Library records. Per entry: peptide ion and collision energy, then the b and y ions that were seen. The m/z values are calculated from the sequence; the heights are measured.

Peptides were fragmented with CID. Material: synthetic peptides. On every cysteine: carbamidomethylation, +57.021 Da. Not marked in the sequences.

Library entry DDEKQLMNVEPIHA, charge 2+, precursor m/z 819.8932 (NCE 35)
1. 340.198 ... 11 y3
2. 360.104 ... 4 b3
3. 390.206 ... 4 y7(2+)
4. 430.695 ... 11 b7(2+)
5. 437.251 ... 57 y4
6. 488.199 ... 11 b4
7. 537.250 ... 4 b9(2+)
8. 566.293 ... 32 y5
9. 576.298 ... 18 y10(2+)
10. 601.772 ... 14 b10(2+)
11. 616.257 ... 29 b5
12. 640.345 ... 21 y11(2+)
13. 650.298 ... 7 b11(2+)
14. 665.362 ... 18 y6
15. 704.866 ... 86 y12(2+)
16. 729.341 ... 32 b6
17. 762.380 ... 43 y13(2+)
18. 775.369 ... 100 b13(2+)
19. 779.405 ... 61 y7
20. 860.382 ... 25 b7
21. 910.445 ... 50 y8
22. 974.425 ... 7 b8
23. 1023.529 ... 46 y9
24. 1073.493 ... 29 b9
25. 1151.588 ... 32 y10
26. 1202.536 ... 46 b10
27. 1412.673 ... 29 b12

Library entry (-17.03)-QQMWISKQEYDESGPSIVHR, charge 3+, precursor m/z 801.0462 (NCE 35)
1. 240.098 ... 4 b2
2. 312.178 ... 13 y2
3. 354.711 ... 20 y6(2+)
4. 371.138 ... 19 b3
5. 383.222 ... 15 y7(2+)
6. 411.246 ... 28 y3
7. 426.738 ... 15 y8(2+)
8. 491.259 ... 9 y9(2+)
9. 507.247 ... 2 b8(2+)
10. 524.330 ... 13 y4
11. 548.773 ... 8 y10(2+)
12. 557.218 ... 70 b4
13. 571.769 ... 4 b9(2+)
14. 611.362 ... 12 y5
15. 630.304 ... 12 y11(2+)
16. 653.300 ... 2 b10(2+)
17. 670.302 ... 23 b5
18. 694.826 ... 5 y12(2+)
19. 708.415 ... 73 y6
20. 710.814 ... 8 b11(2+)
21. 757.334 ... 9 b6
22. 758.855 ... 7 y13(2+)
23. 765.437 ... 64 y7
24. 775.335 ... 5 b12(2+)
25. 818.851 ... 2 b13(2+)
26. 822.902 ... 14 y14(2+)
27. 847.362 ... 2 b14(2+)
28. 852.469 ... 53 y8
29. 866.418 ... 100 y15(2+)
30. 885.429 ... 3 b7
31. 922.961 ... 71 y16(2+)
32. 939.404 ... 1 b16(2+)
33. 981.511 ... 17 y9
34. 995.946 ... 5 b17(2+)
35. 1013.487 ... 7 b8
36. 1016.000 ... 24 y17(2+)
37. 1045.480 ... 2 b18(2+)
38. 1081.520 ... 6 y18(2+)
39. 1096.538 ... 20 y10
40. 1114.010 ... 22 b19(2+)
41. 1142.530 ... 27 b9
42. 1145.550 ... 1 y19(2+)
43. 1259.601 ... 5 y11
44. 1305.593 ... 9 b10
45. 1388.644 ... 2 y12
46. 1420.620 ... 13 b11
47. 1549.663 ... 4 b12
48. 1636.695 ... 2 b13
49. 1693.716 ... 3 b14

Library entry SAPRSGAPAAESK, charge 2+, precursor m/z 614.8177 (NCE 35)
1. 234.145 ... 29 y2
2. 362.690 ... 2 b8(2+)
3. 363.187 ... 5 y3
4. 398.209 ... 4 b9(2+)
5. 412.230 ... 5 b4
6. 434.225 ... 14 y4
7. 498.249 ... 8 b11(2+)
8. 499.262 ... 2 b5
9. 535.783 ... 43 y11(2+)
10. 541.765 ... 5 b12(2+)
11. 556.284 ... 4 b6
12. 571.302 ... 4 y12(2+)
13. 602.314 ... 18 y6
14. 627.321 ... 29 b7
15. 673.352 ... 2 y7
16. 724.374 ... 2 b8
17. 730.373 ... 4 y8
18. 795.411 ... 21 b9
19. 817.405 ... 6 y9
20. 866.448 ... 33 b10
21. 995.490 ... 100 b11
22. 1070.559 ... 6 y11
23. 1082.522 ... 20 b12

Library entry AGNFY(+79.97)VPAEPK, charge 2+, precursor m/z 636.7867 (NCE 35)
1. 243.109 ... 10 b3
2. 244.166 ... 25 y2
3. 373.208 ... 7 y3
4. 390.177 ... 17 b4
5. 444.245 ... 2 y4
6. 515.736 ... 14 y8(2+)
7. 541.298 ... 87 y5
8. 572.757 ... 37 y9(2+)
9. 601.268 ... 5 y10(2+)
10. 640.366 ... 6 y6
11. 732.275 ... 41 b6
12. 829.328 ... 1 b7
13. 883.396 ... 100 y7
14. 900.365 ... 6 b8
15. 1029.408 ... 33 b9
16. 1030.464 ... 37 y8
17. 1144.507 ... 1 y9

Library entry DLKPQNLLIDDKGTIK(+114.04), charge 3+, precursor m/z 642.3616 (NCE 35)
1. 227.637 ... 5 b4(2+)
2. 229.118 ... 6 b2
3. 261.156 ... 14 y1
4. 266.658 ... 2 y4(2+)
5. 291.666 ... 1 b5(2+)
6. 330.706 ... 2 y5(2+)
7. 348.687 ... 2 b6(2+)
8. 357.213 ... 10 b3
9. 374.240 ... 8 y2
10. 388.219 ... 2 y6(2+)
11. 405.229 ... 8 b7(2+)
12. 445.733 ... 5 y7(2+)
13. 454.266 ... 16 b4
14. 461.771 ... 11 b8(2+)
15. 475.287 ... 4 y3
16. 502.275 ... 13 y8(2+)
17. 518.313 ... 7 b9(2+)
18. 532.309 ... 17 y4
19. 558.817 ... 11 y9(2+)
20. 575.827 ... 17 b10(2+)
21. 582.325 ... 7 b5
22. 615.359 ... 19 y10(2+)
23. 633.340 ... 100 b11(2+)
24. 660.404 ... 4 y5
25. 672.380 ... 4 y11(2+)
26. 696.367 ... 5 b6
27. 697.388 ... 20 b12(2+)
28. 725.899 ... 9 b13(2+)
29. 736.409 ... 5 y12(2+)
30. 775.431 ... 13 y6
31. 776.422 ... 19 b14(2+)
32. 784.936 ... 17 y13(2+)
33. 809.452 ... 15 b7
34. 832.965 ... 21 b15(2+)
35. 848.983 ... 38 y14(2+)
36. 890.458 ... 29 y7
37. 905.525 ... 6 y15(2+)
38. 922.536 ... 10 b8
39. 1003.542 ... 10 y8
40. 1035.620 ... 5 b9
41. 1116.626 ... 4 y9
42. 1393.769 ... 1 b12

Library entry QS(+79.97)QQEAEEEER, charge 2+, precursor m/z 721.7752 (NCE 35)
1. 296.064 ... 1 b2
2. 304.162 ... 21 y2
3. 424.123 ... 3 b3
4. 433.204 ... 30 y3
5. 510.217 ... 2 y8(2+)
6. 552.181 ... 3 b4
7. 562.247 ... 81 y4
8. 574.247 ... 4 y9(2+)
9. 657.746 ... 2 y10(2+)
10. 681.224 ... 9 b5
11. 691.289 ... 70 y5
12. 752.261 ... 2 b6
13. 762.326 ... 100 y6
14. 881.304 ... 3 b7
15. 891.369 ... 40 y7
16. 1010.346 ... 3 b8
17. 1019.428 ... 13 y8
18. 1139.389 ... 2 b9
19. 1147.486 ... 2 y9

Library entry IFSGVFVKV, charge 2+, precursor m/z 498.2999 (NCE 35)
1. 246.181 ... 16 y2
2. 261.160 ... 38 b2
3. 345.250 ... 3 y3
4. 348.192 ... 5 b3
5. 439.760 ... 7 b8(2+)
6. 441.758 ... 2 y8(2+)
7. 492.318 ... 1 y4
8. 504.282 ... 8 b5
9. 591.386 ... 2 y5
10. 648.408 ... 9 y6
11. 651.350 ... 3 b6
12. 735.440 ... 100 y7
13. 750.419 ... 20 b7
14. 878.513 ... 7 b8
15. 882.508 ... 8 y8

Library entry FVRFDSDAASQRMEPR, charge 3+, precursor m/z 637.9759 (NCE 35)
1. 272.172 ... 27 y2
2. 403.245 ... 1 b3
3. 523.264 ... 27 y9(2+)
4. 532.255 ... 2 y4
5. 624.294 ... 6 y11(2+)
6. 665.341 ... 7 b5
7. 681.807 ... 2 y12(2+)
8. 690.836 ... 4 b12(2+)
9. 755.341 ... 4 y13(2+)
10. 756.357 ... 7 b13(2+)
11. 820.878 ... 100 b14(2+)
12. 867.400 ... 18 b7
13. 869.404 ... 5 b15(2+)
14. 938.437 ... 1 b8

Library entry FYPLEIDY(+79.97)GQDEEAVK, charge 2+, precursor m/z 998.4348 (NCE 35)
1. 575.304 ... 2 y5
2. 650.318 ... 3 b5
3. 690.330 ... 2 y6
4. 738.301 ... 1 y12(2+)
5. 763.403 ... 4 b6
6. 843.369 ... 100 y14(2+)
7. 875.411 ... 7 y8
8. 878.429 ... 2 b7
9. 924.901 ... 1 y15(2+)
10. 1118.440 ... 6 y9
11. 1121.459 ... 4 b8
12. 1233.467 ... 12 y10
13. 1306.539 ... 1 b10
14. 1346.551 ... 10 y11
15. 1475.594 ... 3 y12
16. 1685.731 ... 2 y14

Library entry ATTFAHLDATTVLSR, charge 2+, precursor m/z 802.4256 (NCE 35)
1. 262.151 ... 4 y2
2. 274.140 ... 3 b3
3. 371.698 ... 3 b7(2+)
4. 374.222 ... 1 y7(2+)
5. 375.235 ... 12 y3
6. 421.208 ... 5 b4
7. 429.211 ... 4 b8(2+)
8. 464.730 ... 3 b9(2+)
9. 474.303 ... 13 y4
10. 488.277 ... 2 y9(2+)
11. 492.245 ... 8 b5
12. 515.254 ... 6 b10(2+)
13. 556.807 ... 52 y10(2+)
14. 565.777 ... 3 b11(2+)
15. 575.351 ... 14 y5
16. 592.325 ... 12 y11(2+)
17. 615.312 ... 2 b12(2+)
18. 629.304 ... 26 b6
19. 665.859 ... 12 y12(2+)
20. 671.854 ... 8 b13(2+)
21. 676.399 ... 14 y6
22. 715.370 ... 9 b14(2+)
23. 716.383 ... 42 y13(2+)
24. 742.388 ... 41 b7
25. 747.436 ... 36 y7
26. 766.907 ... 14 y14(2+)
27. 857.415 ... 20 b8
28. 862.463 ... 100 y8
29. 928.452 ... 10 b9
30. 975.547 ... 83 y9
31. 1029.500 ... 7 b10
32. 1112.606 ... 82 y10
33. 1130.548 ... 5 b11
34. 1183.643 ... 27 y11
35. 1229.616 ... 5 b12
36. 1330.711 ... 4 y12
37. 1342.700 ... 6 b13
38. 1429.732 ... 10 b14
39. 1431.759 ... 5 y13